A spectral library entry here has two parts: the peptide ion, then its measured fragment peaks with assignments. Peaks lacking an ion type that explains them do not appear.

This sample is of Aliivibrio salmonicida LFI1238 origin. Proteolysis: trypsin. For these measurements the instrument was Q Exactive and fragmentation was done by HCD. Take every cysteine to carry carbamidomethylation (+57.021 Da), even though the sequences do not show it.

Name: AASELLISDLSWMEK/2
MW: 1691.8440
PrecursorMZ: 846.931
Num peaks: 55
129.10 111 y1-H2O
130.09 105 y1-NH3
143.08 232 b2
147.11 193 y1
159.08 77 int(AS)
159.09 145 imm. W
189.09 100 int(SE-CO)
199.07 185 int(SE-H2O)
199.18 125 int(LL-CO)
201.12 72 int(IS)
212.10 270 b3-H2O
215.14 138 int(EL-CO)
217.08 507 int(SE)
227.18 166 int(LL)
229.12 41 int(DL)
230.11 233 b3
243.13 150 int(EL)
258.14 220 y2-H2O
261.09 74 int(ME)
270.11 185 int(ASE-H2O)
274.12 143 int(SW)
276.16 234 y2
288.12 145 int(ASE)
290.13 47 int(WM-CO)
298.14 44 int(ISD-H2O)
312.16 228 int(SEL-H2O)
316.15 119 int(ISD)
318.13 48 int(WM)
330.17 622 int(SEL)
338.21 53 int(ELL-H2O)
341.15 437 b4-H2O
356.22 66 int(ELL)
359.16 324 b4
401.20 253 int(ASEL)
403.18 73 int(SDLS)
407.20 478 y3
429.23 72 int(LISD)
443.25 150 int(SELL)
444.25 243 a5
447.17 41 int(WME)
454.23 347 b5-H2O
472.24 433 b5
557.33 102 a6
567.31 229 b6-H2O
585.32 257 b6
593.28 384 y4
680.31 350 y5
698.41 46 b7
793.39 308 y6
908.42 253 y7
995.45 999 y8
1090.52 42 y9-H2O
1108.54 816 y9
1221.62 445 y10
1334.70 130 y11
Estimated confidence: 0.99

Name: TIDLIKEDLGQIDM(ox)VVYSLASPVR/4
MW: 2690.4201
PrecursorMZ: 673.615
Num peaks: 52
185.09 22 int(SP)
185.13 74 int(LA)
186.09 58 int(GQ)
187.14 999 a2
197.13 73 b2-H2O
199.18 21 int(LI-CO)
201.12 176 int(SL)
215.14 299 b2
219.12 58 int(M(ox)V-CO)
223.11 21 int(YS-CO)
227.18 39 int(LI)
229.12 160 int(ID)
233.09 26 int(YS-H2O)
247.11 27 int(M(ox)V)
251.10 62 int(YS)
258.14 22 int(KE)
263.07 250 int(DM(ox))
299.17 24 int(LGQ)
312.16 51 b3-H2O
330.17 280 b3
342.20 55 int(IDL)
346.18 66 int(M(ox)VV)
354.21 148 y3-NH3
362.14 94 int(DM(ox)V)
371.24 160 y3
376.15 169 int(IDM(ox))
414.20 44 int(DLGQ)
415.25 38 a4
425.24 28 b4-H2O
441.25 70 y4-NH3
443.25 170 b4
458.27 448 y4
461.21 52 int(DM(ox)VV)
486.26 76 int(IKED)
511.30 53 y5-H2O
529.31 791 y5
538.33 46 b5-H2O
556.34 78 b5
613.84 73 b11^2
642.39 262 y6
711.41 56 y7-H2O
727.89 86 b13^2
729.43 440 y7
874.47 73 y8-H2O
892.49 748 y8
928.50 71 b8
991.56 157 y9
1041.59 94 b9
1090.63 48 y10
1208.65 24 b11-H2O
1226.66 108 b11
1339.75 49 b12
Estimated confidence: 0.99

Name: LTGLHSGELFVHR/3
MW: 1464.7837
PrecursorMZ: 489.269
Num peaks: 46
102.06 79 imm. E
110.07 999 imm. H
120.08 533 imm. F
156.59 83 y2^2
158.09 56 y1-NH3
159.08 32 int(TG)
175.12 578 y1
187.14 388 a2
197.10 31 int(HS-CO)
197.13 169 b2-H2O
206.13 62 y3^2
215.14 404 b2
223.16 35 int(LH-CO)
225.10 195 int(HS)
225.12 63 int(EL-H2O)
243.13 60 int(EL)
244.17 84 a3
251.15 64 int(LH)
254.15 77 b3-H2O
279.66 78 y4^2
294.17 33 y2-H2O
295.15 79 y2-NH3
308.17 145 int(GLH)
312.18 357 y2
395.20 40 int(GLHS)
409.22 72 int(TGLH)
411.16 39 int(HSGE)
411.25 415 y3
472.75 31 y8^2
532.27 260 y9-H2O^2
541.28 316 y9^2
558.31 336 y4
597.82 33 y10^2
617.33 32 y11-H2O^2
626.33 106 y11^2
667.85 63 y12-H2O^2
671.40 102 y5
676.86 225 y12^2
777.39 34 b8-H2O
795.40 175 b8
800.44 36 y6
857.46 179 y7
908.48 60 b9
926.48 37 y8-H2O
944.49 428 y8
1081.55 50 y9
Estimated confidence: 0.99

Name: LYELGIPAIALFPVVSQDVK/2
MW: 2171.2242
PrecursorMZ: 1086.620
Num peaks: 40
246.18 51 y2
249.16 274 a2
277.15 297 b2
282.18 199 int(IPA)
284.20 218 int(LGI)
296.20 78 int(PVV)
300.15 133 int(ELG)
331.12 56 int(SQD)
332.20 34 int(ALF)
344.20 28 int(FPV)
353.22 269 int(PAIA)
383.23 32 int(PVVS)
406.20 327 b3
413.24 194 int(ELGI)
430.19 60 int(VSQD)
443.27 33 int(FPVV)
463.22 230 int(YELG)
466.30 211 int(PAIAL)
489.27 28 y4
511.29 37 int(PVVSQ)
519.28 47 b4
548.31 279 a5
558.29 103 b5-H2O
576.30 497 b5
613.37 223 int(PAIALF)
626.31 128 int(PVVSQD)
661.39 135 a6
671.38 36 b6-H2O
675.37 159 y6
689.39 79 b6
853.48 30 y8-H2O
871.49 737 y8
1018.56 251 y9
1131.64 123 y10
1202.68 219 y11
1315.76 44 y12
1316.77 57 y12 iso1
1386.81 33 y13
1483.85 999 y14
1653.96 39 y16
Estimated confidence: 0.99

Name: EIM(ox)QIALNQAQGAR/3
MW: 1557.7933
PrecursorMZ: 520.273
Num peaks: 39
112.09 53 imm. R-NH3
129.07 85 int(GA)
157.13 136 int(IA-CO)
158.09 150 y1-NH3
175.12 478 y1
185.13 139 int(IA)
200.10 72 int(QA)
214.16 79 int(QI-CO)
215.14 246 a2
225.12 56 b2-H2O
228.13 173 int(LN)
242.15 67 int(QI)
243.11 184 int(NQ)
243.13 76 b2
276.10 336 int(M(ox)Q)
286.15 103 y3-NH3
299.17 53 int(ALN)
303.18 662 y3
372.16 581 b3-H2O
389.19 372 int(IM(ox)Q)
390.17 113 b3
413.23 114 y4-H2O
414.21 231 y4-NH3
431.24 982 y4
460.22 107 int(M(ox)QIA)
485.25 63 y5-NH3
500.22 358 b4-H2O
502.27 999 y5
518.23 164 b4
613.30 477 b5-H2O
630.33 417 y6
631.32 164 b5
684.34 150 b6-H2O
702.35 255 b6
727.35 170 y7-NH3
744.37 409 y7
840.43 66 y8-NH3
857.46 95 y8
928.49 80 y9
Estimated confidence: 0.99